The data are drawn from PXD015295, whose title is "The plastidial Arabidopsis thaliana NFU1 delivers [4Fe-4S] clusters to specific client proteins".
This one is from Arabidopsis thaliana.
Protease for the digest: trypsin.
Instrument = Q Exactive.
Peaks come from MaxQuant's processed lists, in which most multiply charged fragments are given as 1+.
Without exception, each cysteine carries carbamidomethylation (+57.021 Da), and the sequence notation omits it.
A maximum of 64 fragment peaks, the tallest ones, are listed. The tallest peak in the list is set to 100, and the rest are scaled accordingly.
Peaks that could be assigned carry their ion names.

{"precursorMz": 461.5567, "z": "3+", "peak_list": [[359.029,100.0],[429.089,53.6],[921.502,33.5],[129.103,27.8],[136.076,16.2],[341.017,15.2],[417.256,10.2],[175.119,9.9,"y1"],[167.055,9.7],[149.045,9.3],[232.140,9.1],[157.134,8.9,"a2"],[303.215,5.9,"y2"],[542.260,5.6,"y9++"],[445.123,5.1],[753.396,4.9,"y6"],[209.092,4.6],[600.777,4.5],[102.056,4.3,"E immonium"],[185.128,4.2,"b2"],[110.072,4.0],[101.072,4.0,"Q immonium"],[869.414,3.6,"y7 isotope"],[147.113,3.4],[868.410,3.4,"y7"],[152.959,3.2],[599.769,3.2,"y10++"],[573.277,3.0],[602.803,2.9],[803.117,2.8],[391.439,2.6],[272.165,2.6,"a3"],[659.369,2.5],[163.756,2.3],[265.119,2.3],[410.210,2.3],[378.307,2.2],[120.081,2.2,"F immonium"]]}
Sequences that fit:
1) IADSQDSSFEKR: fairly confident, 90%
PTMs: none; Theoretical neutral mass: 1381.6474 Da; Precursor mass error: +0.6 ppm; Intensity explained: 16%; Cleavages seen: 6 of 11; Observed mass: 1381.648 Da